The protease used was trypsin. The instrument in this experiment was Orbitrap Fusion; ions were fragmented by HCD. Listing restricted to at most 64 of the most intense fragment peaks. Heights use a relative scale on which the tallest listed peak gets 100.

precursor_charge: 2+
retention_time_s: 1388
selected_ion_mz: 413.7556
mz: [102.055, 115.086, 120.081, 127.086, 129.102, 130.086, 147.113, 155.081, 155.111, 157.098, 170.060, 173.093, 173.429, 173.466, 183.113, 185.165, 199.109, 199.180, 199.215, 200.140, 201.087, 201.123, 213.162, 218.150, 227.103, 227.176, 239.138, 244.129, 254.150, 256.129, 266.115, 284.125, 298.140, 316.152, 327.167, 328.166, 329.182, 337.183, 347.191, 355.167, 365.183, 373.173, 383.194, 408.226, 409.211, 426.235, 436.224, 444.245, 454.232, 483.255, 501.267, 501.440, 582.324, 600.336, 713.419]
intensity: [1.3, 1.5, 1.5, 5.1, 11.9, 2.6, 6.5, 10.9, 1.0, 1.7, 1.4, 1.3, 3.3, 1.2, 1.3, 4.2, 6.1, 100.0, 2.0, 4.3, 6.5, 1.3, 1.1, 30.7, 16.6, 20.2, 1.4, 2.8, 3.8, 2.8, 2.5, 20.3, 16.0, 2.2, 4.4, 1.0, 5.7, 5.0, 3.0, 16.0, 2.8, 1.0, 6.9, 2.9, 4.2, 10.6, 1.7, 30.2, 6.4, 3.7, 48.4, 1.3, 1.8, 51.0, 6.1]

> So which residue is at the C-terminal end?
Lysine, symbol K.

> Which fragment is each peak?
- 147.11: y1 +K
- 218.15: y2 +A
- 347.19: y3 +E
- 444.25: y4 +P
- 501.27: y5 +G
- 600.34: y6 +V
- 713.42: y7 +I
- 227.18: b2 +LI
- 129.10: y1-H2O
- 130.09: y1-NH3
- 200.14: y2-H2O
- 201.12: y2-NH3
- 329.18: y3-H2O
- 426.24: y4-H2O
- 483.26: y5-H2O
- 582.32: y6-H2O
- 199.18: a2
- 127.09: int GP-CO
- 155.08: int GP
- 157.10: int VG
- 173.09: int EA-CO
- 185.17: int IV-CO
- 199.11: int PE-CO
- 201.09: int EA
- 213.16: int IV
- 227.10: int PE
- 254.15: int VGP
- 266.12: int GPE-H2O
- 284.13: int GPE
- 298.14: int PEA
- 383.19: int VGPE
- 102.06: immonium E

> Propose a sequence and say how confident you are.
  LIVGPEAK (prob. 99%)

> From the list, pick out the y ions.
y1, y2, y3, y4, y5, y6 and y7.